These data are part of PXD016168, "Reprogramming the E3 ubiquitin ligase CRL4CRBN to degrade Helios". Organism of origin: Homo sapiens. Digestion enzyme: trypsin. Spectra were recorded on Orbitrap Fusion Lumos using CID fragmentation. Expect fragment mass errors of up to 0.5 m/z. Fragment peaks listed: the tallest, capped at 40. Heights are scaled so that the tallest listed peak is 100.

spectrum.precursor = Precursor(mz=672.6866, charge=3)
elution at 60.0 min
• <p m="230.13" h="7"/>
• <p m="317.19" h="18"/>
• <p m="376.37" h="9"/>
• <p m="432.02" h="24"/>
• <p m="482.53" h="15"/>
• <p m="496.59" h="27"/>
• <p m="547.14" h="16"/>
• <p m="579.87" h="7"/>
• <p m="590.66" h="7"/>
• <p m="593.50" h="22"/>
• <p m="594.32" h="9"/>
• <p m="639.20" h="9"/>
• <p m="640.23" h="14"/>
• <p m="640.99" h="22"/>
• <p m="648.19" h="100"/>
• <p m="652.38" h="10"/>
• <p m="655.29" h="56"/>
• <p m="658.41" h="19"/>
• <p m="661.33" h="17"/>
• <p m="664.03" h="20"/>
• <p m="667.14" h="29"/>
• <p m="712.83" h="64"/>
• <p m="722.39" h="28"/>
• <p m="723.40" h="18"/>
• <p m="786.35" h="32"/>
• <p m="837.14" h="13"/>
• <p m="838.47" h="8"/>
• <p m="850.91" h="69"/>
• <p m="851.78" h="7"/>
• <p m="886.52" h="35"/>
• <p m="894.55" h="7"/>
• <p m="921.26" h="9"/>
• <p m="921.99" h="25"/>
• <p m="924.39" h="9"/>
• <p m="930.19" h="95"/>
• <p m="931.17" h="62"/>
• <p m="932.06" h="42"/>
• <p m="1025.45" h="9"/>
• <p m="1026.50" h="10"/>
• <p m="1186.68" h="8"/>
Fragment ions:
y3 317.19
y5 593.50
y6 722.39
y8 924.39
y9 1025.45
b3++ 432.02
b4++ 496.59
b5++ 547.14
b6++ 590.66
b7++ 648.19
b8++ 712.83
b9++ 786.35
b10++ 850.91
y5 13C 594.32
Possible identities:
- [TMT6plex]-K[TMT6plex]FQETSDEFEAAR [99%]
Modifications: a TMT 6/10/11-plex tag on the N-terminus and a TMT 6/10/11-plex tag on K1
Calculated monoisotopic mass: 2015.0366 Da
Precursor mass error: +0.7 ppm
Bonds covered: 8 of 12
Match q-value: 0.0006
Protein: Structural maintenance of chromosomes protein 1A (SMC1A, Q14683)
Protein positions: 1037-1049
Specificity: one end was not made by the enzyme
Order taken from the database: K1-Q3, A11-R13